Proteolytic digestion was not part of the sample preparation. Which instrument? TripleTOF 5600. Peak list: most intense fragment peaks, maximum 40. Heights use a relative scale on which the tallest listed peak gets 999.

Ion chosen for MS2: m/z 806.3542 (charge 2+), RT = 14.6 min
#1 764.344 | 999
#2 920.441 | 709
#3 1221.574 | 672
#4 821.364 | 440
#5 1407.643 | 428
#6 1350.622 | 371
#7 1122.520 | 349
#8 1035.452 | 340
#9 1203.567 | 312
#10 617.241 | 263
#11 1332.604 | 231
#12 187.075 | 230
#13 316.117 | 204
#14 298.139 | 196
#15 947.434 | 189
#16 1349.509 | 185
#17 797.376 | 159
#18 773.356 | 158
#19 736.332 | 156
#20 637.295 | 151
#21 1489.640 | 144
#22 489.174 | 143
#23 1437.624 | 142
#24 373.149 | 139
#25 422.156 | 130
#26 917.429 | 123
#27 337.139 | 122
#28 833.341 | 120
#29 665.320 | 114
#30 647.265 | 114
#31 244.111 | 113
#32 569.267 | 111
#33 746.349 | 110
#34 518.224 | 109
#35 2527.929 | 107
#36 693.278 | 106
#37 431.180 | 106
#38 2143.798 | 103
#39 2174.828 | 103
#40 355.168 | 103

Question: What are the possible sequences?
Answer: KDYEEVGVDSVEGEG - 99%

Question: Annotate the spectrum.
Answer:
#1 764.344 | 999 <b_6>
#2 920.441 | 709 <b_8>
#3 1221.574 | 672 <b_11>
#4 821.364 | 440 <b_7>
#5 1407.643 | 428 <b_13>
#6 1350.622 | 371 <b_12>
#7 1122.520 | 349 <b_10>
#8 1035.452 | 340 <b_9>
#9 1203.567 | 312 <b_11-18>
#10 617.241 | 263 <?>
#11 1332.604 | 231 <b_12-18>
#12 187.075 | 230 <y_2-18>
#13 316.117 | 204 <internal EGE>
#14 298.139 | 196 <?>
#15 947.434 | 189 <y_10>
#16 1349.509 | 185 <?>
#17 797.376 | 159 <parent-18^2>
#18 773.356 | 158 <y_8-18>
#19 736.332 | 156 <?>
#20 637.295 | 151 <?>
#21 1489.640 | 144 <?>
#22 489.174 | 143 <?>
#23 1437.624 | 142 <?>
#24 373.149 | 139 <y_4-18>
#25 422.156 | 130 <internal YEE>
#26 917.429 | 123 <?>
#27 337.139 | 122 <?>
#28 833.341 | 120 <?>
#29 665.320 | 114 <?>
#30 647.265 | 114 <b_5-18>
#31 244.111 | 113 <?>
#32 569.267 | 111 <?>
#33 746.349 | 110 <b_6-18>
#34 518.224 | 109 <b_9^2>
#35 2527.929 | 107 <?>
#36 693.278 | 106 <?>
#37 431.180 | 106 <internal DSVE>
#38 2143.798 | 103 <?>
#39 2174.828 | 103 <?>
#40 355.168 | 103 <?>

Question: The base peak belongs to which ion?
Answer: m/z 764.344 is identified as b_6, representing the first 6 residues (KDYEEV), charge 1+.